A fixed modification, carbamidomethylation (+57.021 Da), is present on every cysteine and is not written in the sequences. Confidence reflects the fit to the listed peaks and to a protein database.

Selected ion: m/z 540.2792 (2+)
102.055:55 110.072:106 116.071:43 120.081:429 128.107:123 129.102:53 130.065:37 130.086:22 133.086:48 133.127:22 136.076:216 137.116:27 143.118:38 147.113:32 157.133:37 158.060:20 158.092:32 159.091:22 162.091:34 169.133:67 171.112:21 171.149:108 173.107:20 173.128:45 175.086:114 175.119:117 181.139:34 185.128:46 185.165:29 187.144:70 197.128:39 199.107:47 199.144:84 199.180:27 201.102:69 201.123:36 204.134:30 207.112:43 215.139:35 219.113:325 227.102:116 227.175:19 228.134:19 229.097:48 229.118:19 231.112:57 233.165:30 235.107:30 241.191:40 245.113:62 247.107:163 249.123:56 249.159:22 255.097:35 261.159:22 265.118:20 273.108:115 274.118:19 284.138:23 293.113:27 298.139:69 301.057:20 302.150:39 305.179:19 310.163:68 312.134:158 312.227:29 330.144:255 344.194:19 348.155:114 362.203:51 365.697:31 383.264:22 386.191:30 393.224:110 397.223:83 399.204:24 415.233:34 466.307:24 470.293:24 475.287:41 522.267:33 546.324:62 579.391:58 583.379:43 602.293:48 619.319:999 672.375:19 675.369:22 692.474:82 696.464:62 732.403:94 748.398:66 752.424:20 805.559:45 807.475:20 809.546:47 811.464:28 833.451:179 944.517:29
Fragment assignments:
ion	m/z
y1 +R	175.12
y3 +AF	393.22
y4 +E	522.27
y5 +P	619.32
y5(2+)	310.16
y6 +I	732.40
y7 +T	833.45
b2 +[Acetyl]-GF	247.11
b3 +T	348.16
y1-NH3	158.09
y5-NH3	602.29
b2-H2O	229.10
b3-H2O	330.14
a2	219.11
TI-CO internal	187.14
TI-H2O internal	197.13
PE-CO internal	199.11
TI internal	215.14
PE internal	227.10
FT-H2O internal	231.11
FT internal	249.12
PEA internal	298.14
imm E	102.06
imm F	120.08
Possible peptides:
* [Acetyl]-GFTIPEAFR: firm
Intensity explained: 51%
Protein: Chloride intracellular channel protein 1 (CLIC1, O00299)
Location: 196-204
Species: Homo sapiens
Precursor neutral mass: 1078.544 Da

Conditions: Sample from Homo sapiens. Triple SILAC (Lys0/Arg0, Lys4/Arg6, Lys8/Arg10) labelling; phosphopeptides enriched by SCX fractionation with TiO2 or by phosphotyrosine immunoprecipitation; proteome fractionated into 10 fractions; TrkA interactome pull-down; LC-MS/MS on Q Exactive. The sample: strain: SH-SY5Y; material: cells; genotype: tetracycline-inducible TrkA expression, induced; treatment: NGF, unstimulated control (SILAC mix); method: Q Exactive, triple SILAC labelling; extract: whole proteome, fractionated; silac time points: 0, 24, 48 h; fraction: F9. The protease used was trypsin. Method used for fragmentation: HCD.